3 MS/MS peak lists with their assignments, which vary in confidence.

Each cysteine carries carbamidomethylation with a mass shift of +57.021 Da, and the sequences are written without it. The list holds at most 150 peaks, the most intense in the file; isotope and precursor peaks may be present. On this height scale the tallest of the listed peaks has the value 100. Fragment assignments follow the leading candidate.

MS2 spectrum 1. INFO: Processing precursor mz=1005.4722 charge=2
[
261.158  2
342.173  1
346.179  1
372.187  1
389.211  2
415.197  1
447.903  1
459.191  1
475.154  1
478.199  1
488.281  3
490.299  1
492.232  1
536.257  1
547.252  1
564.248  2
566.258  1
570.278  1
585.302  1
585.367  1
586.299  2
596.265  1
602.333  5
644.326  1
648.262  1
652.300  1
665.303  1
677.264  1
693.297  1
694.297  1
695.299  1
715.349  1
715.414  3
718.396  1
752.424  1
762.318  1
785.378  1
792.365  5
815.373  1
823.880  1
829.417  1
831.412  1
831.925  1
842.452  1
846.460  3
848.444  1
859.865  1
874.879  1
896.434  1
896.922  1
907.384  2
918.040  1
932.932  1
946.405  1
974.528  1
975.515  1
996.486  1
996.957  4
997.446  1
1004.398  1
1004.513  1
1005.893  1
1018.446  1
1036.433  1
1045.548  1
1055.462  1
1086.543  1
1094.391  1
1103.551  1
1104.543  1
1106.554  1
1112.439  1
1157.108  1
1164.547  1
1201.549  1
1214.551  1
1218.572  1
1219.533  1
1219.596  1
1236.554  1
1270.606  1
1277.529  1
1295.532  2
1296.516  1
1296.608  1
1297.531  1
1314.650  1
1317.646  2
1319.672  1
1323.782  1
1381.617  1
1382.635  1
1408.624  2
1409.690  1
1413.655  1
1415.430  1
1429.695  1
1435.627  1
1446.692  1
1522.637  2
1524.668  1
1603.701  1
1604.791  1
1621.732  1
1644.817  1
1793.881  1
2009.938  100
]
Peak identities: 261.158 = y2+; 372.187 = y3-NH3+; 389.211 = y3+; 488.281 = y4+; 536.257 = a4+; 564.248 = b4+; 585.302 = y5-NH3+; 602.333 = y5+; 648.262 = b10++; 665.303 = a5+; 693.297 = b5+; 715.349 = y12-NH3++; 715.414 = y6+; 792.365 = b6+; 829.417 = y7-NH3+; 846.460 = y7+; 907.384 = b7+; 974.528 = y8+; 996.486 = prec-H2O++; 996.957 = prec-NH3++; 1036.433 = b8+; 1086.543 = y9-NH3+; 1103.551 = y9+; 1201.549 = y10-NH3+; 1218.572 = y10+; 1277.529 = b10-H2O+; 1295.532 = b10+; 1317.646 = y11+; 1408.624 = b11+; 1446.692 = y12+; 1522.637 = b12+; 1603.701 = b13-H2O+; 1621.732 = b13+; 1644.817 = y13+; 2009.938 = prec+
Proposed peptide: M[Oxidation]SMK[Butyryl]EVDEQMLNVQNK
Estimated probability: 0.35
Also possible: MSM[Oxidation]K[Butyryl]EVDEQMLNVQNK (0.25)
Localization is not certain.

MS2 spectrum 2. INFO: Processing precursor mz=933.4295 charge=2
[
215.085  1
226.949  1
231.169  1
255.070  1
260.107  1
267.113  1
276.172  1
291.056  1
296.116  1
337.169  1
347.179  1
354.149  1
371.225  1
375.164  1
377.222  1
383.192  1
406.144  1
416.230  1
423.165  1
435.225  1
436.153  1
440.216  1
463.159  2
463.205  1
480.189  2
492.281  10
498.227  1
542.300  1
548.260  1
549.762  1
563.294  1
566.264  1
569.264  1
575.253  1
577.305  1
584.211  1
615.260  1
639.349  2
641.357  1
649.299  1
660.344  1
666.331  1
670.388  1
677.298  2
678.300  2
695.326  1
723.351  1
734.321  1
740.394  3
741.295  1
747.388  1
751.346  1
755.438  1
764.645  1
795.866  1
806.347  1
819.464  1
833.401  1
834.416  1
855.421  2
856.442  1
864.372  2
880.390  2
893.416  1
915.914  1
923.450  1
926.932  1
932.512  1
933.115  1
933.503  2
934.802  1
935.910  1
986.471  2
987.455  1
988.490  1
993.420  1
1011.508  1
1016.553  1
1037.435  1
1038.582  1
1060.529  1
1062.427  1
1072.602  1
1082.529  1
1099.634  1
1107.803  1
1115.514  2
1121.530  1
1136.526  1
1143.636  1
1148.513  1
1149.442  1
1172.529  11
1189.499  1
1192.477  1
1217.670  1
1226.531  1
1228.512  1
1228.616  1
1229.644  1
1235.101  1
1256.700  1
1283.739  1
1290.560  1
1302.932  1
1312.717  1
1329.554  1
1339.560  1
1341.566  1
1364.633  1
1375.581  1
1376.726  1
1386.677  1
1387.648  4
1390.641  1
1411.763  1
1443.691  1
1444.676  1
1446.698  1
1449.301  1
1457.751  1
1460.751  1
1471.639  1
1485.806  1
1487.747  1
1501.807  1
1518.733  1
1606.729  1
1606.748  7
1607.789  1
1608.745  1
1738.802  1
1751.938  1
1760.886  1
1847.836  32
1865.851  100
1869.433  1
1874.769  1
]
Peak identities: 260.107 = b2+; 276.172 = y2-H2O+; 377.222 = y3-H2O+; 406.144 = b3-NH3+; 423.165 = b3+; 435.225 = internal YGK[hydroxyisobutyryl]; 463.159 = b4-NH3+; 480.189 = b4+; 492.281 = y4+; 566.264 = internal MYGK[hydroxyisobutyryl]; 639.349 = y5+; 677.298 = b5-NH3+; 723.351 = a6+; 734.321 = b6-NH3+; 740.394 = y6+; 751.346 = b6+; 855.421 = y7+; 880.390 = b7+; 986.471 = y8+; 993.420 = b8-H2O+; 1115.514 = y9+; 1172.529 = y10+; 1386.677 = y11+; 1443.691 = y12+; 1471.639 = b12+; 1606.748 = y13+; 1865.851 = prec+
Proposed peptide: QMYGK[hydroxyisobutyryl]GEMDTFPTFK
Estimated probability: 0.90
PTMs: hydroxyisobutyrylation on K5 | Protein match: ATP synthase peripheral stalk subunit F6, mitochondrial (Atp5pf, P97450)

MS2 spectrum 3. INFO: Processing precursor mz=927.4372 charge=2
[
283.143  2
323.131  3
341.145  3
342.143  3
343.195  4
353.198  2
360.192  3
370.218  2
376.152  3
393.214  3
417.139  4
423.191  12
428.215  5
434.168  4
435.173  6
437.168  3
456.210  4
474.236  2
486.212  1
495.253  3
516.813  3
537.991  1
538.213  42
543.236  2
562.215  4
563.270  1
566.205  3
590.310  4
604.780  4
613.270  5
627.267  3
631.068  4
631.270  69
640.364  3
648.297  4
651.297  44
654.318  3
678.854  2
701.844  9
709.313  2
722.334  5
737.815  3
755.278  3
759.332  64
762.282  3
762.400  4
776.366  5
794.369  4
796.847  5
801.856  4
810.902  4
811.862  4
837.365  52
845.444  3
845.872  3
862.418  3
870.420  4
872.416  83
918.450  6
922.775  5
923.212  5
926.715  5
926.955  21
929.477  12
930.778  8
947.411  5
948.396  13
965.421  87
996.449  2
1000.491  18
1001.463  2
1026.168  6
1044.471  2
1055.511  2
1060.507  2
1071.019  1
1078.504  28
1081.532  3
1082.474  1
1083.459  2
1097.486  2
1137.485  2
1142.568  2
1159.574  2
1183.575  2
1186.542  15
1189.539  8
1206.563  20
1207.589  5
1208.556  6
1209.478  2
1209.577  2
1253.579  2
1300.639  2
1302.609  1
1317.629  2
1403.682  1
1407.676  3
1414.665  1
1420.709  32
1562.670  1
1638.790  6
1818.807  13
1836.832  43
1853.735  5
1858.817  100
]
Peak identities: 343.195 = internal K[hydroxyisobutyryl]Q; 376.152 = internal IDM[Oxidation]; 417.139 = b4-NH3+; 423.191 = y3+; 428.215 = internal IQDA; 434.168 = b4+; 474.236 = internal MK[hydroxyisobutyryl]Q; 538.213 = y4+; 631.270 = b5-NH3+; 648.297 = b5+; 651.297 = y5+; 701.844 = y11-H2O++; 722.334 = y6+; 759.332 = b6-NH3+; 776.366 = b6+; 837.365 = y7+; 845.872 = b14-NH3++; 872.416 = b7-NH3+; 947.411 = y8-H2O+; 948.396 = y8-NH3+; 965.421 = y8+; 1000.491 = b8-NH3+; 1060.507 = y9-H2O+; 1078.504 = y9+; 1142.568 = y10-CH4SO+; 1186.542 = b10-NH3+; 1189.539 = y10-NH3+; 1206.563 = y10+; 1403.682 = y11-NH3+; 1414.665 = b12-NH3+; 1420.709 = y11+; 1638.790 = y13+
Proposed peptide: QSSMK[hydroxyisobutyryl]QIQDAIDM[Oxidation]EK
Estimated probability: 0.90
PTMs: hydroxyisobutyrylation on K5 and oxidation on M13 | Protein match: ATP synthase peripheral stalk subunit b, mitochondrial (Atp5pb, Q9CQQ7)

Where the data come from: In terms of species, the sample is from Mus musculus. For digestion, trypsin was used. The instrument used was timsTOF Pro. The peak lists were processed by MaxQuant, which moves fragments of known charge to their 1+ m/z.